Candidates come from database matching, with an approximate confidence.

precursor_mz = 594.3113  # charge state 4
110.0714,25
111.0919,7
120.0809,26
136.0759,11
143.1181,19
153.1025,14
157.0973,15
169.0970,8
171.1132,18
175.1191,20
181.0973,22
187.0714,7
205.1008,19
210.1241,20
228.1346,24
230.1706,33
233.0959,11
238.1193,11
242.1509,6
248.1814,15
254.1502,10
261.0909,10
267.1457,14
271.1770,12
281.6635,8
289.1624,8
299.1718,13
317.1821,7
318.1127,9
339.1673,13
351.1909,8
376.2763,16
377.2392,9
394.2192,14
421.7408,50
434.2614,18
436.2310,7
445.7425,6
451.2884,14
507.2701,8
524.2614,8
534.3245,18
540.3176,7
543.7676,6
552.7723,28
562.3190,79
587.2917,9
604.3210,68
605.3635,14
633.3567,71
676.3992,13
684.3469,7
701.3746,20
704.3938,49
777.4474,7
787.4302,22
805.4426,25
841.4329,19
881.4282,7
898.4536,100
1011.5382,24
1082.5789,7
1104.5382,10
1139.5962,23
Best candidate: [+229.1629]-FGQAATMEGIGAIGGT[-18.0106]PPAFNR - fairly confident
Theoretical neutral mass: 2373.2102 Da
Precursor error: +2.5 ppm
Explained intensity: 75%
Bond coverage: 17 of 21
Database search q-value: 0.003
Measured neutral mass: 2373.216 Da
Matched peaks:
110.0714,25 n/a
111.0919,7 n/a
120.0809,26 F immonium
136.0759,11 n/a
143.1181,19 GI-CO internal
153.1025,14 T[-18.0106]P-CO internal
157.0973,15 n/a
169.0970,8 PA internal
171.1132,18 GI internal
175.1191,20 y1
181.0973,22 T[-18.0106]P internal
187.0714,7 EG internal
205.1008,19 TM-CO internal
210.1241,20 n/a
228.1346,24 GIG internal
230.1706,33 cleaved tag
233.0959,11 TM internal
238.1193,11 GT[-18.0106]P internal
242.1509,6 IGA internal
248.1814,15 n/a
254.1502,10 n/a
261.0909,10 ME internal
267.1457,14 n/a
271.1770,12 n/a
281.6635,8 n/a
289.1624,8 y2
299.1718,13 GIGA internal
317.1821,7 n/a
318.1127,9 MEG internal
339.1673,13 n/a
351.1909,8 y6^2+
376.2763,16 n/a
377.2392,9 b1
394.2192,14 n/a
421.7408,50 n/a
434.2614,18 b2
436.2310,7 y3
445.7425,6 n/a
451.2884,14 n/a
507.2701,8 y4
524.2614,8 n/a
534.3245,18 a3
540.3176,7 n/a
543.7676,6 n/a
552.7723,28 n/a
562.3190,79 b3
587.2917,9 y5-NH3
604.3210,68 y5
605.3635,14 a4
633.3567,71 b4
676.3992,13 a5
684.3469,7 y6-NH3
701.3746,20 y6
704.3938,49 b5
777.4474,7 a6
787.4302,22 b6-H2O
805.4426,25 b6
841.4329,19 y8
881.4282,7 y9-NH3
898.4536,100 y9
1011.5382,24 y10
1082.5789,7 y11
1104.5382,10 b9-H2O
1139.5962,23 y12

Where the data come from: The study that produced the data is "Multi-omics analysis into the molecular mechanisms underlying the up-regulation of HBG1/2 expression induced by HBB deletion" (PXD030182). The sample under study is from Homo sapiens. FASP trypsin digestion, 6-plex TMT labelling, HPLC peptide fractionation, TiO2 phosphopeptide enrichment; nano-LC (EASY-nLC 1000) C18 gradient with formic acid/acetonitrile, Orbitrap Exploris 480, DDA top-15 HCD. Conditions of this sample: strain: HUDEP2; material: cells; mixed conditions: wild type and HBB knockout. Proteins were digested with trypsin. MS2 fragmentation method: HCD.